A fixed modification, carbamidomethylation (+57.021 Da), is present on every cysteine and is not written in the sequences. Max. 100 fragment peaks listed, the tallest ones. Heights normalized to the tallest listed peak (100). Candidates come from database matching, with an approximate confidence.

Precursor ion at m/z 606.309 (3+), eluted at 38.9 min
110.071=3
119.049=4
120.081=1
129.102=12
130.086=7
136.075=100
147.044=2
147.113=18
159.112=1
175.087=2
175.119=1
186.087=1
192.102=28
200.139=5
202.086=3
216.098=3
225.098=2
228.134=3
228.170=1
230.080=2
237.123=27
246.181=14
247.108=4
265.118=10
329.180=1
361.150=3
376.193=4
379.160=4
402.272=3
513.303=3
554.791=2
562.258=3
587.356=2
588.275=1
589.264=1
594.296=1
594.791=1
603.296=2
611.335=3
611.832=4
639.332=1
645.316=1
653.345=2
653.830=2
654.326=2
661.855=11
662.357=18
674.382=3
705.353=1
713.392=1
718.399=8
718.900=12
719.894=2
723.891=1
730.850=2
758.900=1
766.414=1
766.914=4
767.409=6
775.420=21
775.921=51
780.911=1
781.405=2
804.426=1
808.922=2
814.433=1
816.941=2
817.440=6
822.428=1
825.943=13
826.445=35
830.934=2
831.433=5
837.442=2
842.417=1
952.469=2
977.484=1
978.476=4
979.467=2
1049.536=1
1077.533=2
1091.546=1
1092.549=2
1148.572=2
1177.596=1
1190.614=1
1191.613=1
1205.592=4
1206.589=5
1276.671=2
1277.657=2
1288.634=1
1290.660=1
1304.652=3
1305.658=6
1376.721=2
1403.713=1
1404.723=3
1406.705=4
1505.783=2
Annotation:
- y(1), 147.113
- y(2), 246.181
- y(4), 402.272
- y(6), 587.356
- y(7), 674.382
- y(8), 837.442
- y(9), 952.469
- y(10) 2+, 554.791
- y(11) 2+, 611.335
- b(2), 265.118
- y(1)-H2O, 129.102
- y(1)-NH3, 130.086
- y(2)-H2O, 228.170
- y(5)-NH3, 513.303
- y(7)-NH3 2+, 329.180
- y(10)-NH3, 1091.546
- b(2)-H2O, 247.108
- a(2), 237.123
- immonium Y, 136.075
- y(11) 2+ isotope, 611.832
- y(10)-NH3 isotope, 1092.549
Proposed peptide: YTSLMLRDYSGQGVVK
Confidence: probable
PTMs: none
Bonds covered: 10 of 15
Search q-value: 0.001
Precursor neutral mass: 1815.905 Da

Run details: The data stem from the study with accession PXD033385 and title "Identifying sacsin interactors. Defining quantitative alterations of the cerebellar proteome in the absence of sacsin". The study covers Homo sapiens and Mus musculus. Recorded for this sample: strain: C57BL/6; material: cerebellum; genotype: Sacs knockout; extract: whole tissue lysate (8 M urea); method: Orbitrap Exploris 480. Digestion was done with trypsin. Ions fragmented via HCD.